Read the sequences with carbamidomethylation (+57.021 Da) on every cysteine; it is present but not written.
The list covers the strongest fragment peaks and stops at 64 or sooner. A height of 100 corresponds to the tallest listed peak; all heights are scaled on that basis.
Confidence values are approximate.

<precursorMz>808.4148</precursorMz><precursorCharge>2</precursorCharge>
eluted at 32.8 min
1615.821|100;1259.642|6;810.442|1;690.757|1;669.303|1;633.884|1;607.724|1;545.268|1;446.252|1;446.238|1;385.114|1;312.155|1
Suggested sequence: AAVDAVVAMGVADRDR, probability 0.60
Ions assigned: y3 (446.252); y10++ (545.268); y12 (1259.642); precursor (1615.821)

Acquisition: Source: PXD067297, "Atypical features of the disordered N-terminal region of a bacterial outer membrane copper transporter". The sample originates from Caulobacter vibrioides NA1000. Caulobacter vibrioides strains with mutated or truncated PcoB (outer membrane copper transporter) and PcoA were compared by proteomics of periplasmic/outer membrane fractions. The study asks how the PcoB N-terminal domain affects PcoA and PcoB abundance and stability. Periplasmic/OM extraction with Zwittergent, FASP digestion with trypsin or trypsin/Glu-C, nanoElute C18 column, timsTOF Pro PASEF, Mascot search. Recorded for this sample: strain: NA1000; medium: PYE. Protein digestion was performed with trypsin. Mass spectrometer used: timsTOF Pro.